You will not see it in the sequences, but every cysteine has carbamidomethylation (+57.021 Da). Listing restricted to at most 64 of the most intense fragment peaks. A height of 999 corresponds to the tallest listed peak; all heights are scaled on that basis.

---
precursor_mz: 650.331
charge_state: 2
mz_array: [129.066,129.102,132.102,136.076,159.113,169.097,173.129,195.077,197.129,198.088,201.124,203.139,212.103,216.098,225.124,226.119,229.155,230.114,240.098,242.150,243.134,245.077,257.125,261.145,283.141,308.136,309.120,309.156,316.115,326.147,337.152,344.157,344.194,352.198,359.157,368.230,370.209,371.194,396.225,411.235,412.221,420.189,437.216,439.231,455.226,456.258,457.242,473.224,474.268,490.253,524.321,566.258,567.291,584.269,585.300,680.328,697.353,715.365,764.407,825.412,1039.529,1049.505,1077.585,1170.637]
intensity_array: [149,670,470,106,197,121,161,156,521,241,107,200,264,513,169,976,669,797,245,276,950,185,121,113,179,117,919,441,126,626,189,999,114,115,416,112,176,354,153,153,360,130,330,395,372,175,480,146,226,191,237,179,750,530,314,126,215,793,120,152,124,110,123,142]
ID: QSQIQPQTQEL (0.99)
Modifications: none
Formula: C54H90N16O21
Theoretical neutral mass: 1298.6466 Da
Matched intensity: 46%
Cleavages seen: 7 of 10
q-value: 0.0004
Ion assignments:
344.157  b3
243.134  y2-18
715.365  y6
567.291  b5-18
326.147  b3-18
584.269  internal-PQTQE
216.098  b2
457.242  b4
132.102  y1
359.157  internal-TQE
439.231  b4-18
455.226  internal-QPQT
371.194  y3-18
585.300  b5
198.088  b2-18
697.353  y6-18
490.253  y4
370.209  internal-QIQ
825.412  y7-18
473.224  y4-17
1039.529  b9
261.145  y2

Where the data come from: The sample is from Caenorhabditis elegans. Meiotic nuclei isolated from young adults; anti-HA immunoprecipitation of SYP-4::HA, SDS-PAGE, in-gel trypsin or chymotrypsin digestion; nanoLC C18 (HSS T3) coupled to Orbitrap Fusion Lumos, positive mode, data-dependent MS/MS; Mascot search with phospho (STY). The digesting enzyme was chymotrypsin.